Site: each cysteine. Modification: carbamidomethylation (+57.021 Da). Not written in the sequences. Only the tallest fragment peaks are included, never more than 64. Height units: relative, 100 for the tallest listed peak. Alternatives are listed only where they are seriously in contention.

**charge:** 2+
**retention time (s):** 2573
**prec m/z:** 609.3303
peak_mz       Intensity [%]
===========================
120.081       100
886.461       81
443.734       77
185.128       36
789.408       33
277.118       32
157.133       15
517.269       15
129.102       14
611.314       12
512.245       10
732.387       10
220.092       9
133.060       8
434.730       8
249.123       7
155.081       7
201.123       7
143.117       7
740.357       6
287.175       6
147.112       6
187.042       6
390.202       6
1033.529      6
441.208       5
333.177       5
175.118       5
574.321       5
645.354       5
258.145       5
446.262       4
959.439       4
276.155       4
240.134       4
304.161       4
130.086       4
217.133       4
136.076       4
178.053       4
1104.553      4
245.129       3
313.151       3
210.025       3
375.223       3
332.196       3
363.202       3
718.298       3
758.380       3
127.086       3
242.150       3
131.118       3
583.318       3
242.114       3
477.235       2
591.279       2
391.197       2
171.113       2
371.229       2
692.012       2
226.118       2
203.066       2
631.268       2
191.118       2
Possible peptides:
- LAFPGSAQAVEK 0.99
PTMs: none | Chemical formula: C55H88N14O17 | Precursor mass error: +0.7 ppm | Intensity explained: 74% | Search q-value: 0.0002 | Precursor neutral mass: 1216.646 Da | Cleavage: one end was not made by the enzyme | Order taken from the database: L1-A2
Annotation: 147.112 y1; 276.155 y2; 375.223 y3; 446.262 y4; 574.321 y5; 645.354 y6; 732.387 y7; 789.408 y8; 886.461 y9; 443.734 y9++; 1033.529 y10; 517.269 y10++; 185.128 b2; 332.196 b3; 129.102 y1-H2O; 130.086 y1-NH3; 258.145 y2-H2O; 434.730 y9-H2O++; 157.133 a2; 127.086 internal PG-CO; 143.117 internal AV-CO; 155.081 internal PG; 171.113 internal AV; 217.133 internal FP-CO; 242.114 internal PGS; 245.129 internal FP; 313.151 internal PGSA; 441.208 internal PGSAQ; 512.245 internal PGSAQA; 120.081 immonium F

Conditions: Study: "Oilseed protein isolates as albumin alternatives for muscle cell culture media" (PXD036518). The sample: organism: Glycine max; material: soybean protein isolate; extract: alkaline extraction, acid precipitation, soluble at pH 7.2, ultrafiltration 3 kDa. Protease for the digest: trypsin. Which instrument and fragmentation? Orbitrap Exploris 480 and HCD.